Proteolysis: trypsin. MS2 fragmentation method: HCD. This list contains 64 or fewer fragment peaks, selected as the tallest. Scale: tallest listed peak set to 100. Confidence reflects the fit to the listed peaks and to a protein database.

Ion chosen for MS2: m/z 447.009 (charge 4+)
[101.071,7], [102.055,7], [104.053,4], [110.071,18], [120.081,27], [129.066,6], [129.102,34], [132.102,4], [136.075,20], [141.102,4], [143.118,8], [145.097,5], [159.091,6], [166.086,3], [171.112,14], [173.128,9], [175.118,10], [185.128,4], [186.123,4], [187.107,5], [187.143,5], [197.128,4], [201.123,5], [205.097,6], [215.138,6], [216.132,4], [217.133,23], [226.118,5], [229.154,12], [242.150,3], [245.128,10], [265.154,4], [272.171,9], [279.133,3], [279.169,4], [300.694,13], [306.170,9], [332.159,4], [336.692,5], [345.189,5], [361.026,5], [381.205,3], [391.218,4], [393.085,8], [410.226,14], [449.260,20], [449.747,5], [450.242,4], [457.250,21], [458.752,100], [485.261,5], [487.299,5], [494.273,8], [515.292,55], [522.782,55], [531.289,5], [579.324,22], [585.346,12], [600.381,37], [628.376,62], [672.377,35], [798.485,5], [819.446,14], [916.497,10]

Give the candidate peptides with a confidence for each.
* SRTIGIIGAPFSKGQPR | confident

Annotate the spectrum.
175.118 = y1; 272.171 = y2; 457.250 = y4; 585.346 = y5; 672.377 = y6; 336.692 = y6++; 819.446 = y7; 410.226 = y7++; 916.497 = y8; 458.752 = y8++; 306.170 = y8+++; 494.273 = y9++; 522.782 = y10++; 579.324 = y11++; 345.189 = b3; 515.292 = b5; 628.376 = b6; 798.485 = b8; 449.747 = y8-H2O++; 450.242 = y8-NH3++; 485.261 = y9-H2O++; 487.299 = a5; 600.381 = a6; 129.066 = int GA; 143.118 = int IG-CO; 171.112 = int IG; 186.123 = int KG; 187.143 = int TI-CO; 197.128 = int TI-H2O; 215.138 = int TI; 216.132 = int SK; 217.133 = int PF-CO; 226.118 = int QP; 242.150 = int IGA; 245.128 = int PF; 332.159 = int PFS; 101.071 = imm(Q); 120.081 = imm(F)

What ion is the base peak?
The peak at m/z 458.752 is assigned to y8++, which represents the last 8 residues (PFSKGQPR), charge 2+.